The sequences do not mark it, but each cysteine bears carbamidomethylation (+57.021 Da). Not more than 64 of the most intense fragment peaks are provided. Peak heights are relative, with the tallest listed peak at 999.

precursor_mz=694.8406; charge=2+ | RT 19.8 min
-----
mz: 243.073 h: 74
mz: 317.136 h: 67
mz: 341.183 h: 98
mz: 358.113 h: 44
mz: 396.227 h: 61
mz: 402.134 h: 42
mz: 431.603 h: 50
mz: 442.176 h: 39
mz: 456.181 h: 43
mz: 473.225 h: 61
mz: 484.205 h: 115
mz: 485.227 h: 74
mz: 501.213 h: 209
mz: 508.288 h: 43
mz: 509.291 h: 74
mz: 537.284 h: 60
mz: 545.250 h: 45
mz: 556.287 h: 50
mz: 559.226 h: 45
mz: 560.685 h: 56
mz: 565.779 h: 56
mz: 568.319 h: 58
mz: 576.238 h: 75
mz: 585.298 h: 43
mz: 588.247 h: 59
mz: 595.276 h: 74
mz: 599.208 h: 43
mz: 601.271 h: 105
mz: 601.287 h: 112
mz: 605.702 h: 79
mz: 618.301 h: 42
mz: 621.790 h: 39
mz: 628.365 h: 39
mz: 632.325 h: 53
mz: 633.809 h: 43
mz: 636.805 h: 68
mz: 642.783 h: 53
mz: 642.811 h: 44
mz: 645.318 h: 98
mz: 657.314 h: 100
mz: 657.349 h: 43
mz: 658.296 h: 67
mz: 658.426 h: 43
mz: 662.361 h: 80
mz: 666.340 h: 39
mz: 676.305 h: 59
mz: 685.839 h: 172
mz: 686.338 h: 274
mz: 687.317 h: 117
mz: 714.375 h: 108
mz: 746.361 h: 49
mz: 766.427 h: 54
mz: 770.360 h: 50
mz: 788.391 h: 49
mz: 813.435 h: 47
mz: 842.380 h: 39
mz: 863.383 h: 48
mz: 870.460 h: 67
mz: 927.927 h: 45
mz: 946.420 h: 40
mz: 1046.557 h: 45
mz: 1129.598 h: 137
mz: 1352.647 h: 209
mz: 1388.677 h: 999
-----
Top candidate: VCGTTGVIVSAHTS [likely, 80%]
Measured neutral mass: 1387.667 Da
Identified fragments: 1388.677: precursor, 686.338: precursor-NH3²⁺, 501.213: b5-H2O, 685.839: precursor-H2O²⁺, 1129.598: y12, 484.205: y5-H2O, 601.287: y6, 714.375: y7, 657.314: b7-H2O, 645.318: y13²⁺, 576.238: b6, 870.460: y9, 556.287: y12-H2O²⁺, 788.391: b8, 813.435: y8

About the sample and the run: The digestion used trypsin.